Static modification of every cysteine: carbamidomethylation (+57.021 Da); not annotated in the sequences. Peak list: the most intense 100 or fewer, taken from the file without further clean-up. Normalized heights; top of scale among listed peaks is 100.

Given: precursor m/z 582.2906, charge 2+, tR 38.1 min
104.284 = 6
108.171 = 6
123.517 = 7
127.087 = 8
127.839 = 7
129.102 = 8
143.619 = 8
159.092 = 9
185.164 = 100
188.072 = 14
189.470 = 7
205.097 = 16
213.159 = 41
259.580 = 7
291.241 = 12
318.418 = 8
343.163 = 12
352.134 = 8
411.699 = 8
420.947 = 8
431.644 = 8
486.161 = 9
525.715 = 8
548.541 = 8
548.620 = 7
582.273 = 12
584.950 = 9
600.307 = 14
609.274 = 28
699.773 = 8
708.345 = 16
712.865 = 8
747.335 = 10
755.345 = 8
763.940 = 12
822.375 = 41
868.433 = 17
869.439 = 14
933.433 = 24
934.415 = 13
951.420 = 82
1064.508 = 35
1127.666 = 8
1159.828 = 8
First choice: VLENVKEM(ox)W (99%)
Mods: oxidation on M8 | Explained intensity: 58% | Cleavages seen: 7 of 8 | Source protein: Small nuclear ribonucleoprotein Sm D2 (SNRPD2, P62316) | Organism: Homo sapiens | Stretches of unproven order: K6-E7
Identified fragments: imm W at 159.092; a2 at 185.164; y1 at 205.097; b2 at 213.159; int(ENV) at 343.163; y2 at 352.134; y6^2+ at 411.699; y4 at 609.274; y5 at 708.345; y6 at 822.375; y7-17 at 934.415; y7 at 951.420; y8 at 1064.508

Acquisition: The analysed material came from Homo sapiens. Fragmentation was done with HCD.